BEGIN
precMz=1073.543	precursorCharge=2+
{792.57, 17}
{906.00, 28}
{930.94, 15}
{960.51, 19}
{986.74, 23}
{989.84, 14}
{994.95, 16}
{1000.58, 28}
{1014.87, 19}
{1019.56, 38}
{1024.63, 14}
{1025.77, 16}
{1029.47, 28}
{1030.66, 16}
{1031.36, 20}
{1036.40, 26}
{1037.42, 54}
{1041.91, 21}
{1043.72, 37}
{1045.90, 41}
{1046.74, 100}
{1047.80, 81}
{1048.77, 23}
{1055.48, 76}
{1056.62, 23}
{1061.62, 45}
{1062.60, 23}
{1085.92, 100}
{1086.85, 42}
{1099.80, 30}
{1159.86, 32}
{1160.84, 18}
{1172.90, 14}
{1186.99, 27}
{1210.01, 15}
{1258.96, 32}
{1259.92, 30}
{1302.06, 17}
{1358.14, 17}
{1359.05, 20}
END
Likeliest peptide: ADVTDTELDTPPVAVYAVNR, 90%
Modified residues: none
Chemical formula: C93H148N24O34
Monoisotopic mass: 2145.0590 Da
Explained intensity: 26%
Bond coverage: 4 of 19
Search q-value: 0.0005
Observed mass: 2145.071 Da
Ions assigned: y7 (792.57), b9 (960.51), b10-H2O (1043.72), b10 (1061.62), b10 13C (1062.60), y10 (1085.92), y10 13C (1086.85), y11 (1186.99), y12 (1302.06)

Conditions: The sample analysed here came from Selaginella moellendorffii. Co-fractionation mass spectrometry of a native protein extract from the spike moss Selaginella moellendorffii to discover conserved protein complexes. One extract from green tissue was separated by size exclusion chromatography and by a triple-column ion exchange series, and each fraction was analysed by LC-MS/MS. Sample conditions: run type: fraction series; material: green tissue; extract: native protein extract, size exclusion chromatography; fraction: SEC fraction 06. Peptides were generated by digestion with trypsin. Spectrometer: Orbitrap Fusion Lumos. Fragment masses are of low resolution, good to about 0.5 m/z.